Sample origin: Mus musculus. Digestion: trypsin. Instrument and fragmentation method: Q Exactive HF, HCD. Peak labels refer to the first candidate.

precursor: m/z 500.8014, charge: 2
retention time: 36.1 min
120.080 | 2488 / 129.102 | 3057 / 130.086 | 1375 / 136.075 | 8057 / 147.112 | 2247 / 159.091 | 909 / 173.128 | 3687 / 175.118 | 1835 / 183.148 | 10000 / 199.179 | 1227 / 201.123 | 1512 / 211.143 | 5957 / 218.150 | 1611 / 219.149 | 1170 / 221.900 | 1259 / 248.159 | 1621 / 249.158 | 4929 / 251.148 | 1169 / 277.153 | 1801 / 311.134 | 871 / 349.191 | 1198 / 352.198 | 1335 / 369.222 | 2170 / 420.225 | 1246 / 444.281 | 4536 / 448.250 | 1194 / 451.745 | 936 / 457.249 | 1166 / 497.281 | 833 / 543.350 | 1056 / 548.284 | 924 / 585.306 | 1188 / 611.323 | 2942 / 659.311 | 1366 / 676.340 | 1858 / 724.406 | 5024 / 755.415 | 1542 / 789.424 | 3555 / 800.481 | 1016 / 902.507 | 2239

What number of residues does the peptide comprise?
Peptide length = 10 residues.

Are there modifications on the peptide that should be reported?
No.

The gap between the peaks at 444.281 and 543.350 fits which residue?
The gap comes to 99.069. The residue that fits is valine (V), residue mass 99.068.

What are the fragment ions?
147.112 = y1; 248.159 = y2; 444.281 = y4; 543.350 = y5; 800.481 = y8; 201.123 = b2; 129.102 = y1-18; 130.086 = y1-17; 173.128 = a2

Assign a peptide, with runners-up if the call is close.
{"LSSGIVPVTK": "near certain"}
Probable co-eluting peptide: YLLNQPPR (2+), giving 175.118 = y1; 277.153 = b2; 369.222 = y3; 497.281 = y4; 611.323 = y5; 724.406 = y6